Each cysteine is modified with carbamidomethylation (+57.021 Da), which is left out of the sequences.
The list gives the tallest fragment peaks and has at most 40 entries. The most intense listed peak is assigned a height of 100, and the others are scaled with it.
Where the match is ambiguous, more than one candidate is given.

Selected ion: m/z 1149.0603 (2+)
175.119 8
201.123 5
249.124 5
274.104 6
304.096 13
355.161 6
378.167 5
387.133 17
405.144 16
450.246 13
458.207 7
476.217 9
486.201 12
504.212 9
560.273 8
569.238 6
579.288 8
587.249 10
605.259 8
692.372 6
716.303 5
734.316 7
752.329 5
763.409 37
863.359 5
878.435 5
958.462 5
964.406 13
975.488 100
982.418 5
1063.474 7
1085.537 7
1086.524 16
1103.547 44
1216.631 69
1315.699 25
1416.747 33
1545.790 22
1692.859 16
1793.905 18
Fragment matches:
- y1, 175.12
- internal TV, 201.12
- internal TF, 249.12
- internal GDT, 274.10
- b3, 304.10
- internal TFE, 378.17
- b4-H2O, 387.13
- b4, 405.14
- y3, 450.25
- a5, 476.22
- b5-H2O, 486.20
- b5, 504.21
- y4, 579.29
- b6-H2O, 587.25
- b6, 605.26
- y5, 692.37
- b7-H2O, 734.32
- b7, 752.33
- y6, 763.41
- b8-H2O, 863.36
- y7, 878.44
- y8-NH3, 958.46
- b9-H2O, 964.41
- y8, 975.49
- b9, 982.42
- b10-H2O, 1063.47
- y9-H2O, 1085.54
- y9-NH3, 1086.52
- y9, 1103.55
- y10, 1216.63
- y11, 1315.70
- y12, 1416.75
- y13, 1545.79
- y14, 1692.86
- y15, 1793.91
First choice: MGDTVTFETVIQPDALEFQR (confident)
Mods: none; Bonds covered: 16 of 19; Neutral mass: 2296.106 Da

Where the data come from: Digestion protease: trypsin. Acquisition details: instrument Orbitrap Exploris 480, fragmentation HCD.